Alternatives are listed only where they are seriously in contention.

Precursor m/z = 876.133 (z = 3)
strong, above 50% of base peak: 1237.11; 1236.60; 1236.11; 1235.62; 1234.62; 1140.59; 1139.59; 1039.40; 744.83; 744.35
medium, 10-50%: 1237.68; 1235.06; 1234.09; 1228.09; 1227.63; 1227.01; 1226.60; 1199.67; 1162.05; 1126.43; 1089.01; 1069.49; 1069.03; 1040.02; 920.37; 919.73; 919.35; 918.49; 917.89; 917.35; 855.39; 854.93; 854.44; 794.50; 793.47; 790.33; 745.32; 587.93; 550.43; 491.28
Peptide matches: {"(+304.21)-ADTVVEVRPTDGSSDQDVK(+304.21)": 0.99}
Mods: a TMTpro tag on the N-terminus and a TMTpro tag on K19; Theoretical neutral mass: 2625.3743 Da; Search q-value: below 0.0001; Protein: DUF4097 domain-containing protein (KY5_5708, A0A291QGT9); Organism: Streptomyces formicae; Measured neutral mass: 2625.377 Da
Explained peaks: b11^2 at 744.83, b17^2 at 1039.40, y8 at 1139.59, y8 isotope at 1140.59, b15^2 at 917.89, y2 at 550.43, y13^2 at 854.93, y14^2 or b6 at 919.35, y17^2 at 1069.03, y4 at 793.47, b18^2 at 1089.01, y4 isotope at 794.50, y18^2 at 1126.43, b8^2 at 587.93, b5 at 790.33, b2 at 491.28

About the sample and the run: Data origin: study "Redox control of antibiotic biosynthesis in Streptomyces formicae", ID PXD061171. In terms of species, the sample is from Streptomyces formicae. Recorded for this sample: material: whole-cell biomass; medium: SFM agar; time: 5 days growth. The enzyme used for digestion was trypsin. Setup: Orbitrap Eclipse, CID. Fragment m/z values are accurate only to about 0.5.